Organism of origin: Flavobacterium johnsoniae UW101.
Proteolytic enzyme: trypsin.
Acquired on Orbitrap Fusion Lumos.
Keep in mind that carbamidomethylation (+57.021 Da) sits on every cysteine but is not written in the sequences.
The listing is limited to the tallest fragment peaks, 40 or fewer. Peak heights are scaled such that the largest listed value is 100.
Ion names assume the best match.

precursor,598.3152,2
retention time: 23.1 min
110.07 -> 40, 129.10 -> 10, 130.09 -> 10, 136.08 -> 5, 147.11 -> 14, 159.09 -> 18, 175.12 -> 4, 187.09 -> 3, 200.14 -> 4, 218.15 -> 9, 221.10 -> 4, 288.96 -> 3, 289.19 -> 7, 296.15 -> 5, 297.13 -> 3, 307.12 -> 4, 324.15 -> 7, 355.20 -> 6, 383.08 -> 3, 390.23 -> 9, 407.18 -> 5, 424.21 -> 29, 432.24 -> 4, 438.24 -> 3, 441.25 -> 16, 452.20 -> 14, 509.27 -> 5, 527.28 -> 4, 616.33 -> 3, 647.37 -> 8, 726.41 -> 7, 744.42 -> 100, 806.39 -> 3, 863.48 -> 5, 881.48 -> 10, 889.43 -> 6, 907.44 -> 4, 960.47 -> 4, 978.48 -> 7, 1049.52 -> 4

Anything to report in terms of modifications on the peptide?
No, nothing to report.

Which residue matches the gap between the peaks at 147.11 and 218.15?
Gap of 71.04 observed, consistent with residue mass 71.04 for alanine (A).

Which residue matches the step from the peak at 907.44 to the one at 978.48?
The spacing of 71.04 matches alanine (A), whose residue mass is 71.04.

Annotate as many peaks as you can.
  110.07 imm. H
  129.10 y1-H2O
  130.09 y1-NH3
  147.11 y1
  159.09 imm. W
  200.14 y2-H2O
  218.15 y2
  289.19 y3
  296.15 int WH-CO
  297.13 b3-H2O
  324.15 int WH
  355.20 int PGSI
  390.23 y4
  424.21 a4
  432.24 y9-H2O^2
  441.25 y9^2
  452.20 b4
  527.28 int PGSITA
  647.37 y7
  726.41 y8-H2O
  744.42 y8
  806.39 b8
  863.48 y9-H2O
  881.48 y9
  889.43 b9-H2O
  907.44 b9
  960.47 b10-H2O
  978.48 b10
  1049.52 b11

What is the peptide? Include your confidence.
{"GAWHPGSITAAK": "high"}